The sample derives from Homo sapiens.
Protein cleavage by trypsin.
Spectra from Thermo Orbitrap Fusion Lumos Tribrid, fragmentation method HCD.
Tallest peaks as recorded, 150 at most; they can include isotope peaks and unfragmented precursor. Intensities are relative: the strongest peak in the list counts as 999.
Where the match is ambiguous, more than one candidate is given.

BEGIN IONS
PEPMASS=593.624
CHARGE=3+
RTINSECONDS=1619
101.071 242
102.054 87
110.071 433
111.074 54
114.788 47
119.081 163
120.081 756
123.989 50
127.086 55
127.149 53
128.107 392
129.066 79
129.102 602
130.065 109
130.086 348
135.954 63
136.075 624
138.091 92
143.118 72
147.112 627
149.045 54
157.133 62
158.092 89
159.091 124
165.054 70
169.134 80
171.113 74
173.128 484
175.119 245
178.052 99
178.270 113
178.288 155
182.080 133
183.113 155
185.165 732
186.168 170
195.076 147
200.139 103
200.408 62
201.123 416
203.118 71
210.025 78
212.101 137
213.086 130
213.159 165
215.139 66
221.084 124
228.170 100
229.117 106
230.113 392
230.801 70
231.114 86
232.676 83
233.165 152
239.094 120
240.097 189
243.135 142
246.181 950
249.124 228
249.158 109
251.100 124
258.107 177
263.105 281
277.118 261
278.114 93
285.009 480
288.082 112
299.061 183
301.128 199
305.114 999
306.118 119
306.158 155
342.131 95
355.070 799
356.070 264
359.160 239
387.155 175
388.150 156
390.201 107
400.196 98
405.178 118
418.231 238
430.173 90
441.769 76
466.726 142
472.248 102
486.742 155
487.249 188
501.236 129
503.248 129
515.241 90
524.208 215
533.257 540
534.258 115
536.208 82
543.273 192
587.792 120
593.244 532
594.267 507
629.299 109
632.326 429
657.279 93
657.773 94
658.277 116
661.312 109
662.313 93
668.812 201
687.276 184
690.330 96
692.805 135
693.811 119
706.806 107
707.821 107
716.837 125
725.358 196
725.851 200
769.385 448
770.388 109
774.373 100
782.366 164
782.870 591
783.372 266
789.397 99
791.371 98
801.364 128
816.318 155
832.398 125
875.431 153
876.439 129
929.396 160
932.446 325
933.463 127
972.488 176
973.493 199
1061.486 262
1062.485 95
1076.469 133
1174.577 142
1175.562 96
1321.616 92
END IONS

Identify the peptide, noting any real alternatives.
{"VTQEFLEYHVN(+0.98)GDVK": "near certain, 99%"}

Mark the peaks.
[(246.181, "y2"), (120.081, "imm F"), (147.112, "y1"), (136.075, "imm Y"), (129.102, "y1-18"), (533.257, "y5"), (173.128, "a2"), (769.385, "y7"), (110.071, "imm H"), (632.326, "y6"), (201.123, "b2"), (130.086, "y1-17"), (932.446, "y8"), (1061.486, "y9"), (101.071, "imm Q"), (418.231, "y4"), (725.851, "y12^2"), (183.113, "b2-18"), (466.726, "y8^2"), (1174.577, "y10"), (716.837, "y12-18^2"), (587.792, "y10^2"), (405.178, "internal QEF"), (534.258, "y5 isotope"), (288.082, "internal N(+0.98)GD"), (770.388, "y7 isotope"), (390.201, "internal EFL"), (228.170, "y2-18"), (400.196, "internal YHV"), (1062.485, "y9 isotope"), (430.173, "internal EYH"), (515.241, "y5-18"), (102.054, "imm E"), (111.074, "imm H isotope")]

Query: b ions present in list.
b2.

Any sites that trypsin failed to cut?
No missed cleavages.

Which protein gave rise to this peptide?
Epididymis-specific alpha-mannosidase (MAN2B2, Q9Y2E5), residues 613 to 627.